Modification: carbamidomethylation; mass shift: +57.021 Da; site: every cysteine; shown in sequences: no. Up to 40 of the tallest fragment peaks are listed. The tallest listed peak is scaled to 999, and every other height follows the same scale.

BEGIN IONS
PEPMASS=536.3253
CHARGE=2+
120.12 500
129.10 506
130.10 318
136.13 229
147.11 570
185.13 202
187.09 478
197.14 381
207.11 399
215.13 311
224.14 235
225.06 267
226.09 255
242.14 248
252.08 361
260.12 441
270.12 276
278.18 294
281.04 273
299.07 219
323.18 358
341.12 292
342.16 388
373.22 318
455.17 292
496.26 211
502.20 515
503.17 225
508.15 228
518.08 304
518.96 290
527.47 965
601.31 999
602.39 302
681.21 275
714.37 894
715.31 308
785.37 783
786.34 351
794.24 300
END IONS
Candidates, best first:
1. N[+0.9840]LEIVKNLK (prob. 0.90)
2. NLEIVKN[+0.9840]LK (prob. 0.05)
Precursor mass error: +2.3 ppm; Matched intensity: 45%; Bonds covered: 5 of 8; Observed mass: 1070.636 Da; Order not shown by the fragments: N1-E3, K6-N7
Peak annotations (best match): 129.10 -> y1-H2O, 147.11 -> y1, 242.14 -> y2-H2O, 252.08 -> y4^2, 260.12 -> y2, 341.12 -> b3-NH3, 502.20 -> y4, 503.17 -> y4+i, 527.47 -> precursor-H2O^2, 601.31 -> y5, 602.39 -> y5+i, 681.21 -> b6-NH3, 714.37 -> y6, 715.31 -> y6+i

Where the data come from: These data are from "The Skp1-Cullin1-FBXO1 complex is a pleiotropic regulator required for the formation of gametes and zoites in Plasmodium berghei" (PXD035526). The sample under study is from Plasmodium berghei anka. Conditions of this sample: strain: ANKA; extract: anti-HA co-immunoprecipitation. Fragment m/z values are accurate only to about 0.5.